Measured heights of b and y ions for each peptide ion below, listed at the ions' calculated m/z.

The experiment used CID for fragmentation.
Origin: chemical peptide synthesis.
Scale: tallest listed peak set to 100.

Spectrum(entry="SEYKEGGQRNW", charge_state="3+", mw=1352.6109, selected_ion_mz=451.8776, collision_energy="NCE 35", ions=[
    (569.2755, 100, "y9++"),
    (575.2678, 19, "b10++"),
    (217.0819, 12, "b2+"),
    (205.0972, 7, "y1+"),
    (633.7968, 5, "y10++"),
    (603.2997, 3, "y4+"),
    (487.7438, 3, "y8++"),
    (423.6963, 3, "y7++"),
    (359.1750, 2, "y6++"),
    (380.1452, 2, "b3+"),
    (518.2463, 2, "b9++"),
    (475.2412, 2, "y3+"),
    (376.1665, 1, "b7++"),
    (717.3427, 1, "y6+"),
    (302.1535, 1, "y4++"),
    (319.1401, 1, "y2+"),
    (319.1450, 1, "b5++"),
    (637.2828, 1, "b5+"),
    (330.6642, 1, "y5++"),
    (846.3853, 1, "y7+"),
    (347.6558, 1, "b6++"),
    (694.3043, 1, "b6+"),
    (238.1242, 1, "y3++"),
    (660.3212, 1, "y5+"),
    (879.3843, 1, "b8+"),
    (1035.4854, 1, "b9+"),
    (1149.5283, 1, "b10+")
])

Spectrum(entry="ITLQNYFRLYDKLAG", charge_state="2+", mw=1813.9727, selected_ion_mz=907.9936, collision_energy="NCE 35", ions=[
    (834.9590, 100, "b13++"),
    (870.4776, 100, "b14++"),
    (1427.7318, 44, "b11+"),
    (1312.7048, 37, "b10+"),
    (1149.6415, 22, "b9+"),
    (778.4170, 16, "b12++"),
    (1036.5575, 16, "b8+"),
    (800.9277, 12, "y13++"),
    (388.2554, 9, "y4+"),
    (1082.5994, 8, "y9+"),
    (851.4516, 7, "y14++"),
    (1555.8268, 7, "b12+"),
    (935.5309, 6, "y8+"),
    (714.3695, 6, "b11++"),
    (1245.6626, 6, "y10+"),
    (1359.7056, 6, "y11+"),
    (779.4298, 5, "y7+"),
    (503.2824, 4, "y5+"),
    (744.3857, 4, "y12++"),
    (733.3879, 4, "b6+"),
    (666.3457, 4, "y6+"),
    (518.7823, 3, "b8++"),
    (880.4564, 3, "b7+"),
    (570.3246, 3, "b5+"),
    (575.3244, 3, "b9++"),
    (656.8561, 2, "b10++"),
    (1487.7642, 2, "y12+"),
    (456.2816, 2, "b4+"),
    (680.3564, 1, "y11++"),
    (1600.8481, 1, "y13+"),
    (468.2691, 1, "y8++"),
    (390.2185, 1, "y7++"),
    (623.3350, 1, "y10++"),
    (260.1605, 1, "y3+"),
    (1668.9108, 1, "b13+"),
    (328.2231, 1, "b3+")
])

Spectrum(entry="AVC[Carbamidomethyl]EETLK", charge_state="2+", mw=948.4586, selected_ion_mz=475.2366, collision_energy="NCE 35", ions=[
    (779.3604, 100, "y6+"),
    (390.1838, 79, "y6++"),
    (619.3297, 19, "y5+"),
    (171.1128, 15, "b2+"),
    (331.1435, 9, "b3+"),
    (439.7180, 8, "y7++"),
    (490.2871, 3, "y4+"),
    (361.2445, 2, "y3+"),
    (803.3604, 2, "b7+"),
    (460.1860, 2, "b4+"),
    (589.2286, 1, "b5+"),
    (260.1969, 1, "y2+"),
    (147.1128, 1, "y1+"),
    (690.2763, 1, "b6+"),
    (878.4288, 1, "y7+"),
    (310.1685, 1, "y5++"),
    (245.6472, 1, "y4++")
])

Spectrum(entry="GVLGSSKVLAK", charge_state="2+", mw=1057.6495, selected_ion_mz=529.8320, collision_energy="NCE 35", ions=[
    (451.7871, 100, "y9++"),
    (789.4828, 39, "y8+"),
    (395.2451, 19, "y8++"),
    (902.5670, 14, "y9+"),
    (732.4614, 11, "y7+"),
    (645.4294, 8, "y6+"),
    (912.5513, 8, "b10+"),
    (841.5142, 6, "b9+"),
    (430.3024, 4, "y4+"),
    (728.4301, 4, "b8+"),
    (218.1499, 4, "y2+"),
    (331.2340, 3, "y3+"),
    (366.7343, 3, "y7++"),
    (270.1812, 3, "b3+"),
    (558.3973, 3, "y5+"),
    (501.2667, 3, "b6+"),
    (501.3213, 3, "y10++"),
    (327.2027, 2, "b4+"),
    (157.0972, 1, "b2+"),
    (629.3617, 1, "b7+"),
    (414.2347, 1, "b5+"),
    (456.7793, 1, "b10++"),
    (323.2183, 1, "y6++"),
    (315.1845, 1, "b7++"),
    (421.2607, 1, "b9++"),
    (364.7187, 1, "b8++"),
    (1001.6354, 1, "y10+")
])

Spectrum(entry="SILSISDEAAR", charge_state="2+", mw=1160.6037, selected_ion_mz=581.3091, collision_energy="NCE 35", ions=[
    (648.2947, 100, "y6+"),
    (481.2511, 61, "y9++"),
    (848.4108, 58, "y8+"),
    (961.4949, 48, "y9+"),
    (761.3788, 25, "y7+"),
    (561.2627, 24, "y5+"),
    (201.1234, 17, "b2+"),
    (314.2074, 15, "b3+"),
    (514.3235, 13, "b5+"),
    (401.2395, 11, "b4+"),
    (601.3555, 7, "b6+"),
    (246.1561, 6, "y2+"),
    (446.2358, 6, "y4+"),
    (317.1932, 5, "y3+"),
    (716.3825, 4, "b7+"),
    (916.4622, 3, "b9+"),
    (987.4993, 3, "b10+"),
    (175.1190, 2, "y1+"),
    (845.4251, 2, "b8+"),
    (381.1931, 2, "y7++"),
    (537.7931, 1, "y10++"),
    (281.1350, 1, "y5++")
])

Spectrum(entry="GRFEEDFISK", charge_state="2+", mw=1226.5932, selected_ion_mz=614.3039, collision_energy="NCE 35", ions=[
    (734.3104, 100, "b6+"),
    (994.4629, 80, "b8+"),
    (494.2973, 68, "y4+"),
    (881.3788, 44, "b7+"),
    (234.1448, 32, "y2+"),
    (1081.4949, 22, "b9+"),
    (490.2408, 11, "b4+"),
    (1014.4778, 8, "y8+"),
    (738.3668, 8, "y6+"),
    (347.2289, 7, "y3+"),
    (541.2511, 7, "b9++"),
    (619.2834, 5, "b5+"),
    (441.1931, 5, "b7++"),
    (867.4094, 3, "y7+"),
    (214.1299, 2, "b2+"),
    (497.7351, 2, "b8++"),
    (609.3243, 2, "y5+"),
    (361.1983, 2, "b3+"),
    (367.6588, 1, "b6++"),
    (310.1454, 1, "b5++"),
    (585.7931, 1, "y9++"),
    (507.7426, 1, "y8++"),
    (305.1658, 1, "y5++")
])

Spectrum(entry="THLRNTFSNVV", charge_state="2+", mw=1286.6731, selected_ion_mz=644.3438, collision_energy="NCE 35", ions=[
    (585.8044, 100, "b10++"),
    (536.2701, 39, "b9++"),
    (870.4581, 5, "b7+"),
    (1049.5739, 4, "y9+"),
    (622.3420, 2, "b5+"),
    (957.4901, 2, "b8+"),
    (239.1139, 2, "b2+"),
    (723.3896, 2, "b6+"),
    (1071.5330, 2, "b9+"),
    (593.8200, 2, "y10++"),
    (936.4897, 2, "y8+"),
    (479.2487, 1, "b8++"),
    (508.2990, 1, "b4+"),
    (435.7327, 1, "b7++"),
    (565.2980, 1, "y5+"),
    (352.1979, 1, "b3+"),
    (418.2296, 1, "y4+"),
    (780.3887, 1, "y7+"),
    (217.1547, 1, "y2+"),
    (525.2905, 1, "y9++"),
    (666.3457, 1, "y6+"),
    (331.1976, 1, "y3+"),
    (1170.6014, 1, "b10+"),
    (362.1985, 1, "b6++"),
    (1186.6327, 1, "y10+")
])

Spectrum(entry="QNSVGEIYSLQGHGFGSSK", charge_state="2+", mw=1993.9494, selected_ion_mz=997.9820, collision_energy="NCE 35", ions=[
    (1104.5432, 100, "y11+"),
    (1267.6066, 97, "y12+"),
    (776.3686, 85, "y8+"),
    (582.2882, 65, "y6+"),
    (783.8810, 60, "y15++"),
    (876.9312, 43, "y17++"),
    (1566.7546, 36, "y15+"),
    (1017.5112, 35, "y10+"),
    (904.4272, 33, "y9+"),
    (1380.6907, 25, "y13+"),
    (833.4152, 24, "y16++"),
    (525.2667, 23, "y5+"),
    (933.9527, 20, "y18++"),
    (719.3471, 17, "y7+"),
    (924.9292, 16, "b18++"),
    (1413.6757, 16, "b13+"),
    (755.3702, 16, "y14++"),
    (378.1983, 15, "y4+"),
    (690.8489, 11, "y13++"),
    (429.2092, 10, "b4+"),
    (1276.6168, 9, "b12+"),
    (1091.5367, 9, "b10+"),
    (728.3574, 8, "b7+"),
    (891.4207, 6, "b8+"),
    (1219.5953, 6, "b11+"),
    (634.3069, 6, "y12++"),
    (809.3864, 6, "b15++"),
    (486.2307, 6, "b5+"),
    (1509.7333, 6, "y14+"),
    (1617.7656, 6, "b15+"),
    (615.2733, 5, "b6+"),
    (1665.8231, 5, "y16+"),
    (837.8972, 5, "b16++"),
    (978.4527, 5, "b9+"),
    (1752.8551, 5, "y17+"),
    (330.1408, 4, "b3+"),
    (1761.8191, 4, "b17+"),
    (881.4132, 4, "b17++"),
    (321.1768, 3, "y3+"),
    (707.3415, 3, "b13++"),
    (1470.6971, 2, "b14+"),
    (1674.7871, 2, "b16+"),
    (1848.8511, 1, "b18+")
])

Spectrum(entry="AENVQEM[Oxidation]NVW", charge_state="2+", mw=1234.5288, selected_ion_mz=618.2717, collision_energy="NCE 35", ions=[
    (1031.4463, 100, "b9+"),
    (205.0972, 34, "y1+"),
    (414.1983, 27, "b4+"),
    (694.2865, 20, "y5+"),
    (822.3451, 16, "y6+"),
    (542.2569, 15, "b5+"),
    (565.2439, 13, "y4+"),
    (818.3349, 9, "b7+"),
    (671.2995, 8, "b6+"),
    (932.3778, 6, "b8+"),
    (304.1656, 5, "y2+"),
    (315.1299, 4, "b3+"),
    (418.2085, 4, "y3+"),
    (921.4135, 3, "y7+"),
    (1035.4564, 1, "y8+"),
    (201.0870, 1, "b2+")
])

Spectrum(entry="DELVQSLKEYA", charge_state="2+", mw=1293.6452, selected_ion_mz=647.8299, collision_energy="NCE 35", ions=[
    (1042.5415, 100, "b9+"),
    (603.3060, 99, "b10++"),
    (521.7744, 35, "b9++"),
    (838.4305, 29, "y7+"),
    (457.2293, 23, "b4+"),
    (457.2531, 23, "b8++"),
    (510.2558, 22, "y4+"),
    (785.4039, 20, "b7+"),
    (358.1609, 19, "b3+"),
    (710.3719, 17, "y6+"),
    (253.1183, 10, "y2+"),
    (937.4989, 10, "y8+"),
    (913.4989, 10, "b8+"),
    (245.0768, 9, "b2+"),
    (585.2878, 9, "b5+"),
    (623.3399, 6, "y5+"),
    (672.3199, 3, "b6+"),
    (1050.5830, 3, "y9+"),
    (382.1609, 3, "y3+"),
    (525.7951, 2, "y9++"),
    (1205.6049, 2, "b10+"),
    (419.7189, 1, "y7++"),
    (469.2531, 1, "y8++"),
    (312.1736, 1, "y5++")
])

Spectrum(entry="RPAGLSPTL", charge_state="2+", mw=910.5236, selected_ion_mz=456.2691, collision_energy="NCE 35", ions=[
    (582.3358, 100, "b6+"),
    (330.2024, 77, "y3+"),
    (390.7218, 72, "b8++"),
    (780.4363, 42, "b8+"),
    (495.3038, 41, "b5+"),
    (417.2344, 34, "y4+"),
    (340.1979, 13, "b7++"),
    (382.2197, 12, "b4+"),
    (254.1611, 5, "b2+"),
    (658.3770, 5, "y7+"),
    (233.1496, 3, "y2+"),
    (132.1019, 3, "y1+"),
    (325.1983, 3, "b3+"),
    (587.3399, 1, "y6+"),
    (291.6715, 1, "b6++"),
    (679.3886, 1, "b7+"),
    (530.3184, 1, "y5+")
])

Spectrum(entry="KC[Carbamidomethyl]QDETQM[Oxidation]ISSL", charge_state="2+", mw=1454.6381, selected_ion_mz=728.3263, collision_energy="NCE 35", ions=[
    (1150.4867, 100, "b9+"),
    (619.2630, 62, "b10++"),
    (575.7470, 42, "b9++"),
    (1037.4027, 35, "b8+"),
    (662.7791, 35, "b11++"),
    (890.3672, 32, "b7+"),
    (566.2854, 26, "y5+"),
    (661.2610, 25, "b5+"),
    (1237.5188, 23, "b10+"),
    (519.2050, 23, "b8++"),
    (306.1660, 19, "y3+"),
    (795.3917, 18, "y7+"),
    (762.3087, 17, "b6+"),
    (694.3440, 12, "y6+"),
    (532.2184, 10, "b4+"),
    (419.2500, 7, "y4+"),
    (1039.4612, 6, "y9+"),
    (219.1339, 6, "y2+"),
    (417.1915, 4, "b3+"),
    (924.4343, 4, "y8+"),
    (289.1329, 3, "b2+"),
    (1167.5198, 2, "y10+"),
    (1324.5508, 1, "b11+"),
    (445.6873, 1, "b7++"),
    (1327.5504, 1, "y11+")
])

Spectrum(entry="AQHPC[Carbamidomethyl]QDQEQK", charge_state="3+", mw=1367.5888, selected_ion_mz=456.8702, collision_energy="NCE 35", ions=[
    (516.7244, 100, "y8++"),
    (419.1690, 58, "b7++"),
    (532.2725, 44, "y4+"),
    (337.1619, 40, "b3+"),
    (585.2538, 39, "y9++"),
    (647.2995, 22, "y5+"),
    (547.7196, 15, "b9++"),
    (275.1714, 12, "y2+"),
    (722.3039, 12, "b6+"),
    (147.1128, 12, "y1+"),
    (594.2453, 12, "b5+"),
    (649.2831, 12, "y10++"),
    (611.7489, 11, "b10++"),
    (361.6556, 11, "b6++"),
    (404.2140, 11, "y3+"),
    (266.6399, 9, "y4++"),
    (324.1534, 9, "y5++"),
    (483.1983, 8, "b8++"),
    (775.3581, 6, "y6+"),
    (388.1827, 6, "y6++"),
    (200.1030, 5, "b2+"),
    (169.0846, 3, "b3++"),
    (202.6106, 3, "y3++"),
    (217.6110, 2, "b4++"),
    (837.3308, 2, "b7+")
])